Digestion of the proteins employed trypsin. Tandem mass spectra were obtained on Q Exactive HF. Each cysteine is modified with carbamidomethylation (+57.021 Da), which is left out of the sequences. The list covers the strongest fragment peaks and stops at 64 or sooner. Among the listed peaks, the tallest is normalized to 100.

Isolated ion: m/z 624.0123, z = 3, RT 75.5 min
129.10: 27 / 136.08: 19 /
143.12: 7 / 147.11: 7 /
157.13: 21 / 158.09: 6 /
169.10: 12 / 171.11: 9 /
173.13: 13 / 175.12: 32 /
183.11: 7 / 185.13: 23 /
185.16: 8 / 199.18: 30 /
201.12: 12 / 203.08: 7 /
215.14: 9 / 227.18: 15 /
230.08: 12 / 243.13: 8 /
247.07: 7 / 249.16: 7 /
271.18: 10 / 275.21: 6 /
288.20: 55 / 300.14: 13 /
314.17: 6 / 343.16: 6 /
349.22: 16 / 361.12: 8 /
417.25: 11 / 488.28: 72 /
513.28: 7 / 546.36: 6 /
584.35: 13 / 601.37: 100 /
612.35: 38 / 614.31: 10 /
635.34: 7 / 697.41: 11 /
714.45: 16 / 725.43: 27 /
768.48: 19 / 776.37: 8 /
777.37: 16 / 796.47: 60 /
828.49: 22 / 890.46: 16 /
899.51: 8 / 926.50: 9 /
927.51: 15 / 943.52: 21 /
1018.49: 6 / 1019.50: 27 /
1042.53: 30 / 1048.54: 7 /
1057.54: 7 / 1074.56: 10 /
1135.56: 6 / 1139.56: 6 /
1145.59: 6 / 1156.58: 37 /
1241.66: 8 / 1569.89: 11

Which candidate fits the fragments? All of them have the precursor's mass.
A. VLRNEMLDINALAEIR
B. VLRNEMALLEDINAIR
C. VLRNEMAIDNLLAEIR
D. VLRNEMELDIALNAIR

C, that is, VLRNEMAIDNLLAEIR. Count of matched b and y ions: 8 for A, 5 for B, 13 for C and 3 for D.

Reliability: very strong, 99%
Marked peaks: 157.13 [int. AI-CO], 158.09 [y1-NH3], 175.12 [y1], 185.13 [int. AI], 185.16 [a2], 199.18 [int. LL-CO], 203.08 [int. MA], 215.14 [int. EI-CO], 227.18 [int. LL], 230.08 [int. DN], 243.13 [int. EI], 271.18 [y2-NH3], 288.20 [y2], 314.17 [int. LAE], 343.16 [int. IDN], 417.25 [y3], 488.28 [y4], 513.28 [int. LRNE], 584.35 [a5], 601.37 [y5], 612.35 [b5], 635.34 [b11++], 714.45 [y6], 828.49 [y7], 899.51 [a8], 926.50 [y8-NH3], 927.51 [b8], 943.52 [y8], 1042.53 [b9], 1139.56 [b10-NH3], 1156.58 [b10], 1241.66 [y11-NH3]